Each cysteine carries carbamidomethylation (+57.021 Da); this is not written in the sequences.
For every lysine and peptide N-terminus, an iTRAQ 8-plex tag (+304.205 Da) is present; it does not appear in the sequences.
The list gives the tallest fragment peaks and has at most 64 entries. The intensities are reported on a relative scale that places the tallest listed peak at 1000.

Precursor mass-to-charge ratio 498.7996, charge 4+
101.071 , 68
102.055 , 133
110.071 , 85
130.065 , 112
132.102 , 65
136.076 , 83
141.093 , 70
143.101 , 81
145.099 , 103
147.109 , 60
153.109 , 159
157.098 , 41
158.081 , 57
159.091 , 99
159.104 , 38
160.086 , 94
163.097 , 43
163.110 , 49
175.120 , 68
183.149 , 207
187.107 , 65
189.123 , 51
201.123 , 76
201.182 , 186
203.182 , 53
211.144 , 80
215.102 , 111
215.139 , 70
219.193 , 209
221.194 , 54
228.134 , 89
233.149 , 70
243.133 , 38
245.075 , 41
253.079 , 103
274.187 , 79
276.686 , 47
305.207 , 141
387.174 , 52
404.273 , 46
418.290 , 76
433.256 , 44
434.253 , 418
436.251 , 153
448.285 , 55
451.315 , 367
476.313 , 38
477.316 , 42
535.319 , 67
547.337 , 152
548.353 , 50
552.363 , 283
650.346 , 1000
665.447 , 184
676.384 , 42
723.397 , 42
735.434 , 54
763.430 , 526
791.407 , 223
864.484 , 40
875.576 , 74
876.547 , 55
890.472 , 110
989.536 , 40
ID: ELEDVVQPIITK
Est. probability: 99%
PTMs: only the fixed ones; Monoisotopic mass: 1991.1764 Da; Share of listed intensity explained: 29%; Cleavages seen: 10 of 11; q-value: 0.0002; Observed mass: 1991.169 Da; Residues whose order the peaks leave open: P8-I9
Identified fragments:
101.071 , 68 = immonium Q
102.055 , 133 = immonium E
110.071 , 85 = ?
130.065 , 112 = ?
132.102 , 65 = ?
136.076 , 83 = ?
141.093 , 70 = ?
143.101 , 81 = ?
145.099 , 103 = ?
147.109 , 60 = ?
153.109 , 159 = ?
157.098 , 41 = ?
158.081 , 57 = ?
159.091 , 99 = ?
159.104 , 38 = ?
160.086 , 94 = ?
163.097 , 43 = ?
163.110 , 49 = ?
175.120 , 68 = ?
183.149 , 207 = ?
187.107 , 65 = ?
189.123 , 51 = ?
201.123 , 76 = ?
201.182 , 186 = ?
203.182 , 53 = ?
211.144 , 80 = ?
215.102 , 111 = ?
215.139 , 70 = ?
219.193 , 209 = ?
221.194 , 54 = ?
228.134 , 89 = ?
233.149 , 70 = ?
243.133 , 38 = ?
245.075 , 41 = ?
253.079 , 103 = ?
274.187 , 79 = ?
276.686 , 47 = y2++
305.207 , 141 = ?
387.174 , 52 = ?
404.273 , 46 = ?
418.290 , 76 = ?
433.256 , 44 = ?
434.253 , 418 = b1
436.251 , 153 = ?
448.285 , 55 = ?
451.315 , 367 = y1
476.313 , 38 = ?
477.316 , 42 = ?
535.319 , 67 = ?
547.337 , 152 = b2
548.353 , 50 = ?
552.363 , 283 = y2
650.346 , 1000 = ?
665.447 , 184 = y3
676.384 , 42 = b3
723.397 , 42 = ?
735.434 , 54 = ?
763.430 , 526 = ?
791.407 , 223 = b4
864.484 , 40 = ?
875.576 , 74 = y5
876.547 , 55 = ?
890.472 , 110 = b5
989.536 , 40 = b6

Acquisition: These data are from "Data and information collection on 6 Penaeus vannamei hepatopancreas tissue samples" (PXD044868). The specimen is from Penaeus vannamei. Experimental condition: material: hepatopancreas; treatment: white spot syndrome virus infection; time: 12 h post infection. Digestion was done with trypsin. The data come from Q Exactive HF.